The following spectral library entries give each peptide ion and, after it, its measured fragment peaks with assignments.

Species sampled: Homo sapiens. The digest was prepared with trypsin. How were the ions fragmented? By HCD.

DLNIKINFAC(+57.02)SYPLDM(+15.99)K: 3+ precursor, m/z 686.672
[312.142] 1.000
[619.308] 0.791 [y5]
[201.122] 0.454 [a2]
[555.310] 0.436 [y5-CH4SO]
[817.489] 0.255
[343.159] 0.232 [b3]
[294.147] 0.228 [y2]
[811.466] 0.201 [b7]
[981.370] 0.192
[326.169] 0.172 [int(PLD)]
[187.143] 0.158
[599.384] 0.157
[1082.420] 0.157
[852.326] 0.148
[229.117] 0.145 [b2]
[958.531] 0.132 [b8]
[1031.614] 0.124
[782.369] 0.119 [y6]
[805.406] 0.114 [y7-CH4SO]
[965.433] 0.113 [y8-CH4SO]
[1176.685] 0.112
[869.403] 0.109 [y7]
[409.167] 0.104
[718.372] 0.102 [y6-CH4SO]
[215.138] 0.100
[345.175] 0.099 [y3-CH4SO]
[167.092] 0.090
[230.148] 0.087 [y2-CH4SO]
[456.240] 0.085 [b4]
[746.452] 0.084
[1009.563] 0.082
[697.421] 0.080 [b6]
[1083.406] 0.078
[574.330] 0.077
[200.138] 0.073
[692.297] 0.072
[147.112] 0.072 [y1]
[1010.552] 0.071
[228.133] 0.071
[1029.428] 0.071 [y8]
[310.159] 0.065 [y5++]
[473.204] 0.065 [int(PLDM(+15.99))]
[404.213] 0.063
[537.300] 0.058
[503.295] 0.057 [int(KINF)]
[522.256] 0.055 [y4]
[173.128] 0.053
[1011.570] 0.051
[183.112] 0.050
[278.112] 0.048
[211.143] 0.047
[1029.587] 0.047
[223.106] 0.046
[479.770] 0.045 [b8++]
[175.118] 0.044
[491.212] 0.044
[221.127] 0.044
[601.297] 0.043 [y5-H2O]
[794.445] 0.041
[730.410] 0.041
[159.091] 0.041
[679.406] 0.040 [b6-H2O]
[286.175] 0.038
[262.140] 0.037
Probability: 99%